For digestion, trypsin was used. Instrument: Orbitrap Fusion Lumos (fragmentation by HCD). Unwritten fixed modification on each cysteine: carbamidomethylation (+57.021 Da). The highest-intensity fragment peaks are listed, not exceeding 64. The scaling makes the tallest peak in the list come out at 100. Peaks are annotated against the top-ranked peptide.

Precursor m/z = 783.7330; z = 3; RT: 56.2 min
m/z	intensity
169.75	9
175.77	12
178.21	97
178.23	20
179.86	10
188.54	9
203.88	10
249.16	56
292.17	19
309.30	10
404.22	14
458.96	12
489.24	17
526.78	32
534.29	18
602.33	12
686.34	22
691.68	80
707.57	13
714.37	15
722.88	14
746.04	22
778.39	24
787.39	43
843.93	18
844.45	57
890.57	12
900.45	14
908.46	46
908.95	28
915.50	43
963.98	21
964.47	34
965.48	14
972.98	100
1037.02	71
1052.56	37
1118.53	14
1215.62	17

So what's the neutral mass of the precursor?
Computed: 2348.177 Da. Method: (m/z − 1.00728) × 3.

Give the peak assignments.
489.24 → y4
602.33 → y5 +L
844.45 → y6 +K(+114.04)
915.50 → y7 +A
1052.56 → y8 +H
526.78 → y8++
1215.62 → y9 +Y
722.88 → y11++ +QT
787.39 → y12++ +E
843.93 → y13++ +L
908.46 → y14++ +E
972.98 → y15++ +E
1037.02 → y16++ +K
691.68 → y16+++
746.04 → y17+++ +Y
534.29 → b4
714.37 → y11-NH3++
778.39 → y12-H2O++
963.98 → y15-H2O++
964.47 → y15-NH3++
249.16 → a2
292.17 → YK internal

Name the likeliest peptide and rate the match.
LYKEELEQTYHAK(+114.04)LENAR
Estimated confidence: 99%
Runners-up: none